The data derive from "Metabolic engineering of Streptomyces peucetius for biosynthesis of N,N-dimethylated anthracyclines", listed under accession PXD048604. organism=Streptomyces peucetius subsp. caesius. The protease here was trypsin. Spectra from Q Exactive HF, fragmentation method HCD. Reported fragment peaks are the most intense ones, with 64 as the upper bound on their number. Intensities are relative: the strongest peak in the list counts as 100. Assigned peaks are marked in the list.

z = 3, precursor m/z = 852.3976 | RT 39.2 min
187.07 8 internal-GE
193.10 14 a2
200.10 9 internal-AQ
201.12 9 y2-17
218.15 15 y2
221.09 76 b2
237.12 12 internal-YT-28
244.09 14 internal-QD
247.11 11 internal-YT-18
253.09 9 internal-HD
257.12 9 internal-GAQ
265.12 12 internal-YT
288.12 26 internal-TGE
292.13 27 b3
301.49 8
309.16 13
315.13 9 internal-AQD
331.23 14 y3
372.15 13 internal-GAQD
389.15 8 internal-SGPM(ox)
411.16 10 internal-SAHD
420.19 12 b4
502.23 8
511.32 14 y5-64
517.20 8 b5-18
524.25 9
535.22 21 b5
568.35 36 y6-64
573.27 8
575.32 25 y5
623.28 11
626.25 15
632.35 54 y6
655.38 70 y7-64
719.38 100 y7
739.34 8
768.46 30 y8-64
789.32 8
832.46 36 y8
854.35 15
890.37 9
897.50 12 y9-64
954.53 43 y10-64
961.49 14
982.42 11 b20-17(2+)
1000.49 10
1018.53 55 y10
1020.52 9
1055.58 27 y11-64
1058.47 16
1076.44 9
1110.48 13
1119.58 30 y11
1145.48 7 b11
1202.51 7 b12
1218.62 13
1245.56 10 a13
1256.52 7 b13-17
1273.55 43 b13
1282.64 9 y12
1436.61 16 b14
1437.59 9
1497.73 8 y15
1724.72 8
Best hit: YGAQDISAHDSGAYTGEISGPM(ox)LAK (99%)
Mods: oxidation on M22 | Formula: C109H167N29O40S | Calculated monoisotopic mass: 2554.1646 Da | Share of listed intensity explained: 83% | Bond coverage: 16 of 24 | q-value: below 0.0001 | From protein: Triosephosphate isomerase (tpiA, A0ABY6I3E8) | Organism: Streptomyces peucetius